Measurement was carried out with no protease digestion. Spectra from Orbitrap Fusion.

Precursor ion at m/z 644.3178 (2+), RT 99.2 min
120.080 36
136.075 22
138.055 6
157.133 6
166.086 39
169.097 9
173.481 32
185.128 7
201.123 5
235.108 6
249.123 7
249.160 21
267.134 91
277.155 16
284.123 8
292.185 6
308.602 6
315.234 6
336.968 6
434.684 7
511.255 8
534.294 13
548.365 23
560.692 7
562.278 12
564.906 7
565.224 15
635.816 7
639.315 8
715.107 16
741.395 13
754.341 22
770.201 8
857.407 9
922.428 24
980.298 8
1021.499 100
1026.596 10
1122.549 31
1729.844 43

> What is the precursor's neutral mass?
Subtract 1.00728 from the m/z and multiply the result by 2: 1286.621 Da.

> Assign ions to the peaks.
166.086 → y1
267.134 → y2
534.294 → y5
277.155 → b2
511.255 → b4
639.315 → b5
754.341 → b6
922.428 → b8
1021.499 → b9
1122.549 → b10
249.123 → y2-H2O
249.160 → a2
169.097 → int. PA
201.123 → int. VT
235.108 → int. FS
284.123 → int. DPA
120.080 → immonium F
136.075 → immonium Y

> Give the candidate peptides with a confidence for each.
YLFSQDPAVTF
Conf.: 99%
Lower-ranked matches: nothing close

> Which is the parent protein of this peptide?
Histone-lysine N-methyltransferase SETD1B (SETD1B, Q9UPS6), residues 298 to 308.

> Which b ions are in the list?
b2, b4, b5, b6, b8, b9 and b10.

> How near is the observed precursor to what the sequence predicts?
By calculation the m/z is 644.3164, which means an error of +2.1 ppm.